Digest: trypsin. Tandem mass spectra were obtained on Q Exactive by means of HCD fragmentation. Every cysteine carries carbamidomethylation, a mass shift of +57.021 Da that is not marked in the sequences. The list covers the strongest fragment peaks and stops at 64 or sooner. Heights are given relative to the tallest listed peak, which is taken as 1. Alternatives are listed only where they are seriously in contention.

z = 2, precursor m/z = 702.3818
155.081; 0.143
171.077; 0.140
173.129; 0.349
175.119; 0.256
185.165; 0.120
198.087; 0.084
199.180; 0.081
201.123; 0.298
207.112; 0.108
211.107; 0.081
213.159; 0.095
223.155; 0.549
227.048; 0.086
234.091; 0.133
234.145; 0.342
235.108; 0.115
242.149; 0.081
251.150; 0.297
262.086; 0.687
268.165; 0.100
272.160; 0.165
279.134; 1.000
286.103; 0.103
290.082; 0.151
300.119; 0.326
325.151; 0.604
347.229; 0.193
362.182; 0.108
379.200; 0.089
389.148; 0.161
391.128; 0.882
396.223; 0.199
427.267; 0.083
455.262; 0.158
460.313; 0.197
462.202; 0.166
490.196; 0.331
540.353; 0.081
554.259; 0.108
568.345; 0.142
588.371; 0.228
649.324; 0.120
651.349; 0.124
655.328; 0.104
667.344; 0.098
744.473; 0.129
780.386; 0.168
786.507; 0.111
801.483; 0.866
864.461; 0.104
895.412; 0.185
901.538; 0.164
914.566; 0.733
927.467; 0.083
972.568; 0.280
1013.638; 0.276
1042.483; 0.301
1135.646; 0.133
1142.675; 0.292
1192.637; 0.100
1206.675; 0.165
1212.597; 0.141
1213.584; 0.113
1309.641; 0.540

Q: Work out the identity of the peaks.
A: y2+ +SK 234.145; y3+ +I 347.229; y4+ +L 460.313; y6+ +GA 588.371; y9+ +GGV 801.483; y10+ +L 914.566; y11+ +V 1013.638; y12+ +E 1142.675; b2+ +TC 262.086; b3+ +E 391.128; b4+ +V 490.196; a2+ 234.091; a4+ 462.202; internal GAL 242.149; internal CEV 389.148

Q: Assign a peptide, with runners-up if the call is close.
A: TCEVLGGVGALISK
Certainty: secure

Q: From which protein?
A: rRNA methylase (tsnR, O67731), residues 113 to 126.

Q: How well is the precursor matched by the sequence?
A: The theoretical value, m/z 702.3818, yields a relative error of 0.0 ppm.

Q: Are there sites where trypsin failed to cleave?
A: None present.